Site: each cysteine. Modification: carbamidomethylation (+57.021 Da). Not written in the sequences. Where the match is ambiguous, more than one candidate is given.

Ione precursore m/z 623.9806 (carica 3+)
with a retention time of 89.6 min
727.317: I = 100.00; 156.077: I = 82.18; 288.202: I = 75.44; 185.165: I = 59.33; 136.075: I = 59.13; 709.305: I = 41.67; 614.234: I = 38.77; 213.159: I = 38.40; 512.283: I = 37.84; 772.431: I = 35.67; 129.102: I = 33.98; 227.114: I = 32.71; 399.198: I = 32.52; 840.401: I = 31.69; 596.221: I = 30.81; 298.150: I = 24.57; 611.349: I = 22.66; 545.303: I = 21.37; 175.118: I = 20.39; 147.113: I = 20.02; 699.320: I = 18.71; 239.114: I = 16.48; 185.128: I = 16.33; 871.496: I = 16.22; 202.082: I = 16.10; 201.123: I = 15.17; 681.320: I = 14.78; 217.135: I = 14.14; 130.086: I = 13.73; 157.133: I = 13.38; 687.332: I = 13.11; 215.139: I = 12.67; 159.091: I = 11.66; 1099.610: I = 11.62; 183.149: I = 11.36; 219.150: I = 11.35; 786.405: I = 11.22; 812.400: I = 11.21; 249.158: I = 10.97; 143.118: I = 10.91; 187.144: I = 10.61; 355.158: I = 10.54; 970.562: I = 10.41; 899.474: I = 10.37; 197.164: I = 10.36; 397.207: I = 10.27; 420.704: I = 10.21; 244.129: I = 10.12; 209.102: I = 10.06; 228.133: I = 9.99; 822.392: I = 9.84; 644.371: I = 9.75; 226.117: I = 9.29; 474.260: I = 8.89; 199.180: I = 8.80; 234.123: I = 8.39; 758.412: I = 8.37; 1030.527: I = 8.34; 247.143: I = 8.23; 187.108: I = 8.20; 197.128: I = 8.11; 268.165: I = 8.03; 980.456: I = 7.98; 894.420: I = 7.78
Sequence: HTCGGTLIASNFVLTAAH
Chance of being right: 0.99
Runners-up: none in contention
PTMs: only the fixed ones | Chemical formula: C81H128N24O25S | Calculated monoisotopic mass: 1868.9203 Da | Precursor mass error: -0.2 ppm | Share of listed intensity explained: 59% | Bonds covered: 11 of 17 | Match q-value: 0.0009 | Termini: one end was not made by the enzyme | Stretches of unproven order: H1-T2, C3-T6, A9-N11
Fragment ions:
156.077 → y1
227.114 → y2
298.150 → y3
399.198 → y4
512.283 → y5
611.349 → y6
758.412 → y7
1030.527 → y10
239.114 → b2
614.234 → b6
727.317 → b7
840.401 → b8
420.704 → b8++
209.102 → y2-H2O
596.221 → b6-H2O
709.305 → b7-H2O
355.158 → b7-H2O++
822.392 → b8-H2O
980.456 → b10-H2O
699.320 → a7
157.133 → internal IA-CO
185.128 → internal IA
185.165 → internal VL-CO
187.144 → internal TL-CO
197.128 → internal TL-H2O
202.082 → internal SN
213.159 → internal VL
215.139 → internal TL
219.150 → internal FV-CO
226.117 → internal TAA-H2O
244.129 → internal TAA
247.143 → internal FV

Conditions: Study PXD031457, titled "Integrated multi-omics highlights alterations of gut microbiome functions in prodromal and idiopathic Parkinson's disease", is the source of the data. Conditions of this sample: organism: human gut metagenome; material: feces. Protease: trypsin. Spectra from Q Exactive HF.